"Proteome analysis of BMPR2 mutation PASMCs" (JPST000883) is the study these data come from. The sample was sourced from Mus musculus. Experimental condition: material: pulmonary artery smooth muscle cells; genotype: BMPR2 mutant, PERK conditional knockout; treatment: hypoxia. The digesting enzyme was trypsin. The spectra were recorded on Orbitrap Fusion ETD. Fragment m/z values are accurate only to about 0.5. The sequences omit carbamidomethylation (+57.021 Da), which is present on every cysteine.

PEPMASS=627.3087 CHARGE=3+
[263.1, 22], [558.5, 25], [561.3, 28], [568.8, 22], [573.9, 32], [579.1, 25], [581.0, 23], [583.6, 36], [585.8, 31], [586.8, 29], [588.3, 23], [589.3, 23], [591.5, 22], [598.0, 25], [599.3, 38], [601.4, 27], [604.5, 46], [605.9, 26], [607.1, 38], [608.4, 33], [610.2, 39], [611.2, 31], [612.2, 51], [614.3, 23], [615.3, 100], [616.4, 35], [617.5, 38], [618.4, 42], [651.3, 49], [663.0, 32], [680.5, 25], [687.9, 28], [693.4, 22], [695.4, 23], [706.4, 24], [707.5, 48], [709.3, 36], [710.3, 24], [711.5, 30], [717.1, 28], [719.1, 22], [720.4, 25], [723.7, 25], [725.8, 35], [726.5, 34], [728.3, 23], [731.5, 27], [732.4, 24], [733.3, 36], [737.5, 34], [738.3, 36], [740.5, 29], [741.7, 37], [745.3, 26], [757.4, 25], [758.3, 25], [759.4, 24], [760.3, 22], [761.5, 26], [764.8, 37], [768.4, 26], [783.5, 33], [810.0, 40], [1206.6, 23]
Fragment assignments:
263.1  y2
651.3  y5
764.8  y6
733.3  y12^2
761.5  y13^2
617.5  b6
615.3  b11^2
Candidates:
* LMNGNSWIEALMEKPF: 90%
Modified residues: none; Precursor error: +1.8 ppm; Share of listed intensity explained: 15%; Bonds covered: 6 of 15; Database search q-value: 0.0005; Protein: Vacuolar protein sorting-associated protein 33A (Vps33a, Q9D2N9); Location: 583-598; Organism: Mus musculus; Precursor neutral mass: 1878.904 Da